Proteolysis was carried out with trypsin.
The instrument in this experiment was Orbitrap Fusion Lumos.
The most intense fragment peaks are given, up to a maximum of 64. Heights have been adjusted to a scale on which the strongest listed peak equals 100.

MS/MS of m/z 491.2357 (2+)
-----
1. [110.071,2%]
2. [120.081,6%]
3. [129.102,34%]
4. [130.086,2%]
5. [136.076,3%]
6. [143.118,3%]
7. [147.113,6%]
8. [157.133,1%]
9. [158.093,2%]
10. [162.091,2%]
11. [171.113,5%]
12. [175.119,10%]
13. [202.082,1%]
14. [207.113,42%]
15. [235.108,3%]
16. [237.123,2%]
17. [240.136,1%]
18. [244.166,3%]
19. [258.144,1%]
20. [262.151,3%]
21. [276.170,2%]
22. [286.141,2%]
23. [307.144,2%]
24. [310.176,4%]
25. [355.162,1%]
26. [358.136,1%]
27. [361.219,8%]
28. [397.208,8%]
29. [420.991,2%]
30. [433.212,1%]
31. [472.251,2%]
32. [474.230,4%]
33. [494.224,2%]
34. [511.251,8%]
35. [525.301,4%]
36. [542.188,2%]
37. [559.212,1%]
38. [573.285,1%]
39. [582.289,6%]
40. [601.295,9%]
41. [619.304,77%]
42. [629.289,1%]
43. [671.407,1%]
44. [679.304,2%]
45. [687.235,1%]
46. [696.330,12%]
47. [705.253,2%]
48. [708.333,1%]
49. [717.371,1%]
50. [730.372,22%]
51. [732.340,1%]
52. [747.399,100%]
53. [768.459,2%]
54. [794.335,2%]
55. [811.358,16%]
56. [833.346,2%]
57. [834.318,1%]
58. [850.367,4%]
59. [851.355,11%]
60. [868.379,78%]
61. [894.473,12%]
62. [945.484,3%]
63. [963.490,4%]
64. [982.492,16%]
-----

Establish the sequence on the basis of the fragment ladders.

The neutral mass is 980.457 Da for the 2+ precursor at m/z 491.2357.

y ions read from the C-terminal end; the starting point is water plus a proton (19.018):
y1 147.113: +128.095 = K
y2 310.176: +163.063 = Y
y3 397.208: +87.032 = S
y4 511.251: +114.043 = N
y5 582.289: +71.038 = A
y6 696.330: +114.041 = N
y7 811.358: +115.028 = D
y8 868.379: +57.021 = G
Whole peptide (MH+) minus the last y ion: 113.09 = L/I

b series, reading in from the N-terminus, initial value a proton (1.007):
b2 171.113: +170.106 = a gap that fits A + V, or G + L/I (order open)
b3 286.141: +115.028 = D

The matched peptide reads IGDNANSYK and has a calculated mass of 980.456 Da. Caveat: nothing in these steps tells L from I.

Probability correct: 99%
Peak labels: y8 (868.38); y1-H2O (129.10); y7 (811.36); y6 (696.33); y8-NH3 (851.36); y4 (511.25); y3 (397.21); y5 (582.29); y1 (147.11); b2 (171.11); y8-H2O (850.37); y2 (310.18); a2 (143.12); Imm-Y (136.08); y4-NH3 (494.22); y1-NH3 (130.09); y7-NH3 (794.34); b3 (286.14); y6-NH3 (679.30); GDNA internal (358.14); a3 (258.14)